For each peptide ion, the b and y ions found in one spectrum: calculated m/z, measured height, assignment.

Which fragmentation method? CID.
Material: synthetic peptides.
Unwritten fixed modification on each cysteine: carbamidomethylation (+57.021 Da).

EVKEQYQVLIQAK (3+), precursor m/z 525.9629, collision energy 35
147.113 1 y1
218.150 3 y2
229.118 1 b2
230.150 1 y4++
243.632 1 b4++
286.692 22 y5++
336.226 15 y6++
346.208 13 y3
357.213 3 b3
389.193 12 b6++
400.255 16 y7++
453.222 12 b7++
459.293 76 y4
481.787 9 y8++
486.256 1 b4
502.756 12 b8++
545.816 1 y9++
559.298 7 b9++
572.377 100 y5
610.338 1 y10++
614.314 1 b5
615.840 2 b10++
671.445 90 y6
674.385 19 y11++
679.869 1 b11++
715.388 2 b12++
777.378 3 b6
799.504 11 y7
905.436 2 b7
962.567 1 y8
1004.505 1 b8
1090.625 1 y9
1117.589 1 b9

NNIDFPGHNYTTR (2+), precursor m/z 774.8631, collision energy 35
229.093 3 b2
276.167 2 y2
342.177 8 b3
377.214 4 y3
396.193 2 y6++
424.704 2 y7++
448.206 1 b8++
457.204 11 b4
473.230 8 y8++
505.228 1 b9++
540.278 6 y4
546.765 16 y9++
586.760 2 b10++
604.273 16 b5
604.278 16 y10++
637.283 2 b11++
654.321 11 y5
660.820 17 y11++
687.807 1 b12++
701.325 3 b6
717.842 7 y12++
758.347 6 b7
791.379 5 y6
848.401 7 y7
895.406 6 b8
945.454 100 y8
1009.449 5 b9
1092.522 31 y9
1172.512 3 b10
1207.549 32 y10
1273.560 2 b11
1320.633 3 y11
1374.607 1 b12

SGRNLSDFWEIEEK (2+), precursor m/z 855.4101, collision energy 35
276.155 12 y2
301.162 4 b3
365.678 1 b7++
405.198 10 y3
415.205 6 b4
439.212 1 b8++
490.740 1 y7++
518.282 32 y4
528.289 8 b5
532.251 13 b9++
548.253 2 y8++
596.773 10 b10++
615.321 6 b6
647.325 14 y5
648.311 13 y10++
653.315 12 b11++
705.333 9 y11++
717.836 7 b12++
730.348 100 b7
782.357 3 b13++
783.383 10 y12++
833.404 26 y6
877.416 19 b8
980.472 46 y7
1063.496 19 b9
1095.499 4 y8
1182.531 7 y9
1192.538 38 b10
1295.615 1 y10
1305.622 15 b11
1409.658 10 y11
1434.665 13 b12
1563.707 4 b13
1565.759 25 y12

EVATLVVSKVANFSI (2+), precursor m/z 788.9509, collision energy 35
219.134 1 y2
229.118 1 b2
300.155 1 b3
366.202 16 y3
401.203 1 b4
433.243 1 y8++
464.279 1 b9++
480.245 28 y4
513.813 1 b10++
514.287 6 b5
532.311 1 y10++
549.332 1 b11++
551.282 12 y5
588.853 1 y11++
606.353 6 b12++
613.356 14 b6
639.377 1 y12++
650.351 13 y6
674.895 2 y13++
679.888 44 b13++
712.424 15 b7
723.404 50 b14++
778.446 13 y7
799.456 5 b8
865.478 25 y8
927.551 15 b9
964.546 25 y9
1026.619 34 b10
1063.615 19 y10
1097.656 100 b11
1176.699 3 y11
1211.699 49 b12
1277.746 2 y12
1348.783 1 y13
1358.768 9 b13
1445.800 1 b14
1447.852 1 y14

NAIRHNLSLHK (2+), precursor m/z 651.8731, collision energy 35
284.172 11 y2
299.171 3 b3
299.190 3 y5++
353.691 1 b6++
356.211 1 y6++
397.256 4 y3
410.233 5 b7++
424.741 1 y7++
453.749 5 b8++
455.272 8 b4
484.288 10 y4
510.291 7 b9++
559.333 6 y9++
578.820 94 b10++
592.331 8 b5
594.852 6 y10++
597.372 11 y5
706.374 8 b6
711.415 6 y6
819.458 21 b7
848.474 7 y7
906.490 12 b8
1004.575 4 y8
1019.574 100 b9
1117.659 1 y9
1156.633 12 b10

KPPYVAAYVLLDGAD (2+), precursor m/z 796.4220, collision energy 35
226.155 1 b2
262.103 3 y3
323.208 1 b3
364.211 1 b7++
377.130 16 y4
445.742 1 b8++
486.271 8 b4
490.214 27 y5
495.276 3 b9++
551.818 9 b10++
585.340 27 b5
603.298 46 y6
608.360 9 b11++
656.377 21 b6
665.874 26 b12++
694.385 54 b13++
702.367 25 y7
727.414 29 b7
729.903 39 b14++
865.430 16 y8
890.477 39 b8
936.467 8 y9
989.545 100 b9
1007.504 7 y10
1102.630 80 b10
1106.573 5 y11
1215.714 82 b11
1269.636 1 y12
1330.741 54 b12
1366.689 4 y13
1387.762 5 b13
1463.742 1 y14

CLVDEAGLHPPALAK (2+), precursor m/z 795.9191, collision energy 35
274.122 5 b2
331.234 4 y3
367.221 2 y7++
373.190 15 b3
402.271 1 y4
423.763 1 y8++
452.274 1 y9++
488.217 13 b4
498.234 2 b9++
499.324 6 y5
546.761 1 b10++
552.314 7 y11++
595.287 3 b11++
596.377 100 y6
609.828 1 y12++
617.260 5 b5
630.806 15 b12++
659.362 12 y13++
687.348 9 b13++
688.297 19 b6
733.436 45 y7
745.319 6 b7
846.520 6 y8
858.403 14 b8
903.541 28 y9
974.578 21 y10
995.461 69 b9
1092.514 6 b10
1103.621 14 y11
1189.567 1 b11
1218.648 14 y12
1260.604 6 b12
1317.716 9 y13
1373.688 10 b13
1444.725 13 b14

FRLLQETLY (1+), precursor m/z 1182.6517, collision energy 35
396.213 1 y3
417.261 5 b3
525.255 1 y4
530.345 13 b4
653.314 3 y5
658.404 28 b5
766.398 1 y6
787.446 100 b6
879.482 2 y7
888.494 28 b7
1001.578 63 b8
1035.583 8 y8

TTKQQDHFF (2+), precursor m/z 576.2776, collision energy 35
166.086 1 y1
203.103 6 b2
230.132 1 b4++
283.124 1 y4++
294.161 1 b5++
313.155 21 y2
331.198 3 b3
347.153 1 y5++
411.182 17 y6++
420.204 21 b7++
450.214 16 y3
459.256 15 b4
475.230 56 y7++
493.738 100 b8++
525.754 18 y8++
565.241 12 y4
587.315 2 b5
693.299 9 y5
702.342 15 b6
821.358 21 y6
839.401 31 b7
949.453 15 y7
986.469 2 b8
1050.500 1 y8

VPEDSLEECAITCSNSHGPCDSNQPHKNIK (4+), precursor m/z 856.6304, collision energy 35
246.154 1 y6+++
260.197 1 y2
320.200 1 y5++
326.171 3 b3
368.727 3 y6++
374.240 5 y3
394.207 3 y10+++
441.198 11 b4
447.551 1 y11+++
489.778 3 y8++
498.909 4 y13+++
502.335 5 y4
528.230 9 b5
533.294 41 y9++
544.595 4 y14+++
573.606 3 y15+++
590.807 3 y10++
611.620 6 y16+++
639.394 3 y5
640.631 9 y17+++
641.314 13 b6
719.349 19 y12++
727.657 48 y19+++
736.446 27 y6
747.860 48 y13++
765.352 35 y20+++
770.357 19 b7
816.389 28 y14++
842.374 42 y22+++
859.905 1 y15++
864.505 1 y7
885.388 23 y23+++
899.399 8 b8
916.926 14 y16++
960.443 41 y17++
966.097 23 y25+++
978.548 8 y8
993.912 5 b18++
995.108 35 y26+++
1059.430 13 b9
1065.580 16 y9
1076.464 71 y28+++
1090.982 100 y19++
1122.454 6 b20++
1130.467 37 b10
1147.524 32 y20++
1179.967 32 b21++
1183.042 81 y21++
1243.551 15 b11
1327.579 8 y23++
1340.638 2 y11
1344.534 6 b24++
1344.599 6 b12
1437.690 1 y12
1494.712 2 y13
1504.629 1 b13
1525.637 1 b27++
1591.661 1 b14
1705.704 1 b15
1718.803 1 y15
1832.846 1 y16
1919.878 1 y17

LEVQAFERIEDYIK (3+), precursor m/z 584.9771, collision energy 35
212.134 1 y3++
243.134 88 b2
260.197 1 y2
334.169 1 y5++
342.202 15 b3
423.260 30 y3
468.761 9 y7++
470.261 6 b4
487.259 10 b8++
533.282 12 y8++
538.287 4 y4
541.298 8 b5
543.801 2 b9++
606.817 22 y9++
608.322 3 b10++
642.335 44 y10++
665.836 13 b11++
667.330 9 y5
688.366 3 b6
706.364 86 y11++
747.367 6 b12++
780.414 4 y6
803.909 2 b13++
817.409 2 b7
820.420 100 y13++
936.515 1 y7
973.510 2 b8
1086.594 1 b9
1212.626 1 y9
1215.637 1 b10
1283.663 1 y10
1330.664 1 b11
1493.727 1 b12

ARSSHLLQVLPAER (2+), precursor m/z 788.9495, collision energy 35
228.146 4 b2
304.162 4 y2
315.178 15 b3
375.199 8 y3
383.222 9 b7++
402.210 14 b4
447.251 22 b8++
463.277 2 y8++
472.251 44 y4
496.785 24 b9++
539.268 16 b5
553.327 10 b10++
585.336 35 y5
588.348 5 y10++
601.854 7 b11++
631.864 9 y11++
637.372 3 b12++
652.353 21 b6
675.380 17 y12++
684.404 44 y6
753.431 68 y13++
765.437 32 b7
812.462 25 y7
893.495 22 b8
925.547 53 y8
992.564 34 b9
1038.631 34 y9
1105.648 100 b10
1175.690 20 y10
1202.700 5 b11
1262.722 9 y11
1273.738 8 b12
1349.754 32 y12
1402.780 64 b13
1505.855 1 y13